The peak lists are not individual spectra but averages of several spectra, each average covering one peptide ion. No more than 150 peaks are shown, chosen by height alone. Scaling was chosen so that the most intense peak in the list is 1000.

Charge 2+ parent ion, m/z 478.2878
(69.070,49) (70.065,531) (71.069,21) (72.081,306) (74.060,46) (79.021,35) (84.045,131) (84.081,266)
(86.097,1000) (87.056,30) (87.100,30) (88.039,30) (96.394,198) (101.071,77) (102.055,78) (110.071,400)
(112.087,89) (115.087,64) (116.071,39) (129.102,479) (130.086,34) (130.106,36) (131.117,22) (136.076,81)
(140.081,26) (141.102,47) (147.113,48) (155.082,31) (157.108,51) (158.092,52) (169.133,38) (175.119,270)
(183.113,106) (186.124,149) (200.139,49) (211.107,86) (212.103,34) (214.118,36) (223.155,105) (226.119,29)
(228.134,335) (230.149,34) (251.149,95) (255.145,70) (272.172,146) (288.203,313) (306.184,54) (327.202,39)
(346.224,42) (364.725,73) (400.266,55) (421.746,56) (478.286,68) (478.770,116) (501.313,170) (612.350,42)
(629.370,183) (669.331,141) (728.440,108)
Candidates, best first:
  INVQTKPR (confidence 99%)
Chemical formula: C41H74N14O12 | Monoisotopic mass: 954.5611 Da | Share of listed intensity explained: 63% | Source protein: UvrABC system protein C (uvrC, P0A8G0) | Protein's organism: Escherichia coli
Fragment ions: 70.065 (imm(P)); 71.069 (imm(P) iso1); 72.081 (imm(V)); 74.060 (imm(T)); 84.045 (imm(Q-NH3)); 84.081 (imm(K-NH3)); 86.097 (imm(L/I)); 87.056 (imm(N)); 87.100 (imm(L/I) iso1); 101.071 (imm(Q)); 112.087 (imm(R-NH3)); 157.108 (y1-H2O); 158.092 (y1-NH3); 175.119 (y1); 186.124 (int(NV-CO)); 200.139 (a2); 211.107 (b2-NH3); 214.118 (int(NV)); 228.134 (b2); 230.149 (int(TK)); 255.145 (y2-NH3); 272.172 (y2); 306.184 (y5-H2O^2); 327.202 (b3); 364.725 (y6^2); 400.266 (y3); 421.746 (y7^2); 478.286 (p^2); 501.313 (y4); 612.350 (y5-NH3); 629.370 (y5); 728.440 (y6)

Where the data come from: Material from Escherichia coli was analysed. Fragmentation type: HCD.